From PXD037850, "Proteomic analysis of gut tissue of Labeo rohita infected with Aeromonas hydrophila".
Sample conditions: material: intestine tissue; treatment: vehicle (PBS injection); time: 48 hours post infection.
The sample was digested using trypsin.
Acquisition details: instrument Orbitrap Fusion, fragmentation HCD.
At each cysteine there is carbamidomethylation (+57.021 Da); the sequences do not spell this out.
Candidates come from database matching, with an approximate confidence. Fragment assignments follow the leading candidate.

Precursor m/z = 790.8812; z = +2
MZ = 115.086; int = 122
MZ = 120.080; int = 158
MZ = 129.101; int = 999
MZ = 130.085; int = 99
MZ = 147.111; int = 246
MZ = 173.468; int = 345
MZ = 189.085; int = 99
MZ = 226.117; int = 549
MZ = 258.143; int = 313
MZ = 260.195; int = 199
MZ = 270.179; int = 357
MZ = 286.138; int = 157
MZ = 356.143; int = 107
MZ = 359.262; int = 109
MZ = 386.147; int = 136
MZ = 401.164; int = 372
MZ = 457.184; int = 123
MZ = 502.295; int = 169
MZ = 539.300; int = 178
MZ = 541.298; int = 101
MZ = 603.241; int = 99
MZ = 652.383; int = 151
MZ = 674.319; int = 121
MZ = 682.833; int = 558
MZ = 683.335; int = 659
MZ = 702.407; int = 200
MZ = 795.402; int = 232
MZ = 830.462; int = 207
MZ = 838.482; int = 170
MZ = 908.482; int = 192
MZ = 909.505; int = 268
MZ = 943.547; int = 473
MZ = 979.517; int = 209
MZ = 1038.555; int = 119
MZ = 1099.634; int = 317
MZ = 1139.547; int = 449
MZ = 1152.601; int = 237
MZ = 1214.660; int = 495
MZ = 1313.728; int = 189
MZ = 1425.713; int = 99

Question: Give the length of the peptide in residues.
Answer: 13 amino acid residues.

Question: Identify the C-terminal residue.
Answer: Lysine [K].

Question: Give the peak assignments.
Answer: y1 at 147.111, y2 at 260.195, y3 at 359.262, y6 at 795.402, y7 at 908.482, y8 at 979.517, y9 at 1139.547, y11²⁺ at 682.833, y1-H2O at 129.101, y1-NH3 at 130.085, y11-NH3²⁺ at 674.319, a2 at 189.085, a3 at 286.138, int(PQC) at 386.147, int(PQCA) at 457.184, immonium F at 120.080, y11²⁺ 13C at 683.335

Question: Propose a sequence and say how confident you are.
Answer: DTPQCAICEFVLK
Est. probability: 0.90
Alternative assignments: none in contention

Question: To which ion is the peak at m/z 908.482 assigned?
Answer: The identity of the m/z 908.482 peak is y7: the last 7 residues (ICEFVLK), charge 1+.

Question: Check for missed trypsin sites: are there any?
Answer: None were missed.

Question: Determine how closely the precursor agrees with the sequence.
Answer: The theoretical m/z is 790.8760, which gives an error of +6.6 ppm.

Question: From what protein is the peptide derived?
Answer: Prosaposin (H4Q32_008879, A0ABQ8M3Q7), residues 313 to 325.